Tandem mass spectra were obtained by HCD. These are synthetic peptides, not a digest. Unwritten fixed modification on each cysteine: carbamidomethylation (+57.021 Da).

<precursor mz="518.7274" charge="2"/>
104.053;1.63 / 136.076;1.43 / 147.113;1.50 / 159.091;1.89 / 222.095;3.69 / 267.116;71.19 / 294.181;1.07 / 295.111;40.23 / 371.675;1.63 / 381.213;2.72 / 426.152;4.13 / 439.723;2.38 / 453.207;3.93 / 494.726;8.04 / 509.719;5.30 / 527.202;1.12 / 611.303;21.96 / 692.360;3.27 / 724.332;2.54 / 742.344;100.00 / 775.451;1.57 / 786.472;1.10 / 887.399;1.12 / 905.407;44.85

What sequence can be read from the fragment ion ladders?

For precursor m/z 518.7274 and charge 2+: neutral mass 1035.440 Da.

With water plus a proton (19.018) as the starting point, the y ladder from the C-terminus reads:
y1 147.113: +128.095 = K
y2 294.181: +147.068 = F
y3 381.213: +87.032 = S
y5 611.303: +230.090 = a gap (could be E + T, or M + V, in either order)
y6 742.344: +131.041 = M
y7 905.407: +163.063 = Y
Last y ion to whole peptide (MH+): 131.04 = M

From a start of one proton (1.007), the b ions read from the N-terminal end:
b2 295.111: +294.104 = a gap (could be F + M(+15.99), or M + Y, in either order)
b3 426.152: +131.041 = M
b4 527.202: +101.050 = T

b 527.202 plus y 381.213 differs from the neutral mass plus two protons by 129.04 = E

Matched peptide: MYMTESFK. Calculated mass: 1035.441 Da.

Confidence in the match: 0.99
Ions assigned:
104.053  M immonium
136.076  Y immonium
147.113  y1
267.116  a2
294.181  y2
295.111  b2
371.675  y6(2+)
381.213  y3
426.152  b3
453.207  y7(2+)
509.719  p-18(2+)
527.202  b4
611.303  y5
724.332  y6-18
742.344  y6
887.399  y7-18
905.407  y7